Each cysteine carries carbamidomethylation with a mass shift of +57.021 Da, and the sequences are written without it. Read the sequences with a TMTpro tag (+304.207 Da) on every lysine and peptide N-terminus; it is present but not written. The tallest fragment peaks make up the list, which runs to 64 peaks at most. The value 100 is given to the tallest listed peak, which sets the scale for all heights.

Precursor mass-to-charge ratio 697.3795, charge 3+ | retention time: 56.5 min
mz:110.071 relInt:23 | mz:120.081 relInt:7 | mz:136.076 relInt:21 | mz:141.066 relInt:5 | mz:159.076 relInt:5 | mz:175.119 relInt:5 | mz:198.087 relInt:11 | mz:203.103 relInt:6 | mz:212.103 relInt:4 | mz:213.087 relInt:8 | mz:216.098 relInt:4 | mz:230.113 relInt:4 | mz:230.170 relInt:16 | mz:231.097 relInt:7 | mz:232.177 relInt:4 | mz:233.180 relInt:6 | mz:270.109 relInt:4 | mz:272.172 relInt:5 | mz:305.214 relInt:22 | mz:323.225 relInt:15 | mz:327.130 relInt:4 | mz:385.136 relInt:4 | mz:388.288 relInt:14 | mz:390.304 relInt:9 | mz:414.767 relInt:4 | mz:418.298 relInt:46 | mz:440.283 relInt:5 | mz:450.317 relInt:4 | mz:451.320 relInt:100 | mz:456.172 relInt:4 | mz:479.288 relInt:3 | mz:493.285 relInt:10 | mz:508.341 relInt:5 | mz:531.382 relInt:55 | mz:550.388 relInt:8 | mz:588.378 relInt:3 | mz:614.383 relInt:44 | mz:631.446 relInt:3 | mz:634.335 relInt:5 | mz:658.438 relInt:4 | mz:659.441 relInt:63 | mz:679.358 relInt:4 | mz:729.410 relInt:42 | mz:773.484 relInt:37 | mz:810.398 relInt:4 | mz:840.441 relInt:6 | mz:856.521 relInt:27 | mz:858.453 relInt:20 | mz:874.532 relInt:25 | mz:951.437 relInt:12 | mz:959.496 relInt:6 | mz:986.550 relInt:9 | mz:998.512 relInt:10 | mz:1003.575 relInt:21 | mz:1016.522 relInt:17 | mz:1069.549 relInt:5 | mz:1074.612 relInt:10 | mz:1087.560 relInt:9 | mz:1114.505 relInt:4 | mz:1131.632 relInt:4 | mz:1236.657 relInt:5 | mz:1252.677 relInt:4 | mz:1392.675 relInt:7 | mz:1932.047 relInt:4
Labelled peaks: y1 +K 451.320, y2 +Y 614.383, y3 +D 729.410, y4 +E 858.453, y5 +T 959.496, y6 +G 1016.522, y7 +A 1087.560, b1 +I 418.298, b2 +I 531.382, b3 +Q 659.441, b4 +N 773.484, b5 +T 874.532, b6 +E 1003.575, b7 +A 1074.612, b8 +G 1131.632, y4-H2O 840.441, y6-H2O 998.512, y7-H2O 1069.549, b5-H2O 856.521, b6-NH3 986.550, a1 390.304, a3 631.446, internal GT-H2O 141.066, internal GT 159.076, internal NT-H2O 198.087, internal TE-CO 203.103, internal AGT-H2O 212.103, internal TE-H2O 213.087, internal NT 216.098, internal AGT 230.113, internal TE 231.097, Y immonium 136.076, cleaved tag 305.214
Top hit: IIQNTEAGTEDYK
Confidence in the match: very high, 99%
Molecular formula: C79[13C]14H150N18[15N]4O31
Share of listed intensity explained: 76%
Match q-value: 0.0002
Residues the ladder does not order: none

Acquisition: The specimen is from Rattus norvegicus. Sample details: material: hippocampus; time: young adult (8 weeks old at start); tmt mix: ethanol gavage and water gavage rats; fraction: 22. Protein cleavage by trypsin. MS instrument: Q Exactive HF.